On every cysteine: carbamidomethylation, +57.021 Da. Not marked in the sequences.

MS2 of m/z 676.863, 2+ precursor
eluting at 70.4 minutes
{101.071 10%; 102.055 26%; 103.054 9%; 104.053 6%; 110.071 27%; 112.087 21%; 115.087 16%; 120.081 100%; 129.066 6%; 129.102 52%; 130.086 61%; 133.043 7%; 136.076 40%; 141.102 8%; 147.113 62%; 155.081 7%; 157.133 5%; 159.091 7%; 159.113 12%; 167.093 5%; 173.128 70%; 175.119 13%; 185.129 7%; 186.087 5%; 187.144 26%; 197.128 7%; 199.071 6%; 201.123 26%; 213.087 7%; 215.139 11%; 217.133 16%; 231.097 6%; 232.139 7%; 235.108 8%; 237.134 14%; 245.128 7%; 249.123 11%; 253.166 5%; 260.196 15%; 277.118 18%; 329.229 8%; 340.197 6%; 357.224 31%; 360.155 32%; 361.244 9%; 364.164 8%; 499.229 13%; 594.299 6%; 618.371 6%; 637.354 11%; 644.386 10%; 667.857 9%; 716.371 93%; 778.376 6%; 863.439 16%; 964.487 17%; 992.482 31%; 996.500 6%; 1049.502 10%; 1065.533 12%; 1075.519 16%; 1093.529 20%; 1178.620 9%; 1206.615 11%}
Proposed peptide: SIRPFDFETIK (0.99)
Mods: none
Molecular formula: C63H97N15O18
Calculated monoisotopic mass: 1351.7136 Da
Bond coverage: 7 of 10
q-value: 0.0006
Protein's organism: Brugia malayi
Precursor neutral mass: 1351.711 Da
Residues the ladder does not order: S1-I2, P4-D6
Identified fragments: 102.055 is imm. E, 112.087 is imm. R-NH3, 120.081 is imm. F, 129.102 is y(1)-H2O, 130.086 is y(1)-NH3, 147.113 is y(1), 173.128 is a(2), 187.144 is int TI-CO, 197.128 is int TI-H2O, 201.123 is b(2), 213.087 is int ET-H2O, 215.139 is int TI, 217.133 is int PF-CO, 231.097 is int ET, 245.128 is int PF, 249.123 is int FE-CO, 260.196 is y(2), 277.118 is int FE, 329.229 is a(3), 340.197 is b(3)-NH3, 357.224 is b(3), 360.155 is int PFD, 361.244 is y(3), 637.354 is y(5), 667.857 is precursor-H2O^2, 716.371 is b(6), 863.439 is b(7), 964.487 is a(8), 992.482 is b(8), 996.500 is y(8), 1065.533 is a(9), 1075.519 is b(9)-H2O, 1093.529 is b(9), 1178.620 is a(10), 1206.615 is b(10)

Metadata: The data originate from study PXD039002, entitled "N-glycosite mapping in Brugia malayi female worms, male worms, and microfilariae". The analysed material came from Brugia malayi. Worm lysis in SDS/DTT, FASP trypsin digestion, optional Fbs1-GYR N-glycopeptide enrichment, PNGase F deglycosylation in 18O water; nanoLC C18 (Aurora 25 cm) 180 min gradient, Q Exactive, top-10 stepped-energy HCD, technical triplicates. Recorded for this sample: material: microfilariae; time: microfilariae; treatment: PNGase F deglycosylation in 18O water; extract: total tryptic peptides (no enrichment). Digestion was done with trypsin. Mass spectrometer Q Exactive, fragmentation HCD.